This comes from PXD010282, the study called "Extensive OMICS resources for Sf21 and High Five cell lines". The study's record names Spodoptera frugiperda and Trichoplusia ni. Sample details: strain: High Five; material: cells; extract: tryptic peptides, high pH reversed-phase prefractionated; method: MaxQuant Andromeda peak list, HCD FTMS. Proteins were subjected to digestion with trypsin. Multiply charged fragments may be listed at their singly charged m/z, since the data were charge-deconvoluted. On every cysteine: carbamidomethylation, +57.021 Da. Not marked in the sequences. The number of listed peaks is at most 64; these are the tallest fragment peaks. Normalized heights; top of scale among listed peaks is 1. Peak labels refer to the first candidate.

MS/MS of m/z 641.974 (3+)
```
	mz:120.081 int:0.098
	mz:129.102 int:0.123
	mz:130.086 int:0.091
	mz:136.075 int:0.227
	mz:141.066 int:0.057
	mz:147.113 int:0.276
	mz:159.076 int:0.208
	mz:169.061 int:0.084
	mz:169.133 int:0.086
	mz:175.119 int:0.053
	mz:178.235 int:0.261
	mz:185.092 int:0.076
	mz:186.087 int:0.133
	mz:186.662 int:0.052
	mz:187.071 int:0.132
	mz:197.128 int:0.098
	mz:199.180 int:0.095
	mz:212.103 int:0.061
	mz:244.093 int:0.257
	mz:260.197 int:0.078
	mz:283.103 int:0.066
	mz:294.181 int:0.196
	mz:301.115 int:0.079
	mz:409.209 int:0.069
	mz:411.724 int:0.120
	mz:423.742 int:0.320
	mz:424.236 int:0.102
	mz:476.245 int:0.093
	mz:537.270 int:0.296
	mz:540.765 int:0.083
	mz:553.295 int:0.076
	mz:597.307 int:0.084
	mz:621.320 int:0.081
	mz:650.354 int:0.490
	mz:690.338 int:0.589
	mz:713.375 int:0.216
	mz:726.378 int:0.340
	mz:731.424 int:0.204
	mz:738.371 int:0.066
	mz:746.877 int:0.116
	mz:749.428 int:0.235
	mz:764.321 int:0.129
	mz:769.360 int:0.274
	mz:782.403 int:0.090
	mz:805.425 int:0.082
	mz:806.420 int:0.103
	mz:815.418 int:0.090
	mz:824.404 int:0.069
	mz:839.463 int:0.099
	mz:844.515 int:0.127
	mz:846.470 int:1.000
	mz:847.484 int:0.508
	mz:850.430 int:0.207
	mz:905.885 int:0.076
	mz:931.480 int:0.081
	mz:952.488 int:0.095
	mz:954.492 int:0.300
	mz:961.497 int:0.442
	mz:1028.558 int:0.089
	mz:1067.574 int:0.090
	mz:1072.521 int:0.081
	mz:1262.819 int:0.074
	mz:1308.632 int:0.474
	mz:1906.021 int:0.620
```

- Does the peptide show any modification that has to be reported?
  Nope.

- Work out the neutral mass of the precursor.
  Computed: 1922.900 Da. Method: (m/z − 1.00728) × 3.

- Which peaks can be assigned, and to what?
  147.113 y1
294.181 y2
537.270 y4
650.354 y5
749.428 y6
846.470 y7
423.742 y7++
961.497 y8
186.087 b2
764.321 b7
129.102 y1-H2O
130.086 y1-NH3
1072.521 y9-NH3
169.061 b2-NH3
553.295 internal PVLNE
120.081 immonium F
136.075 immonium Y

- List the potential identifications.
  GQQTYDAAQDPVLNEFK
Probability correct: 99%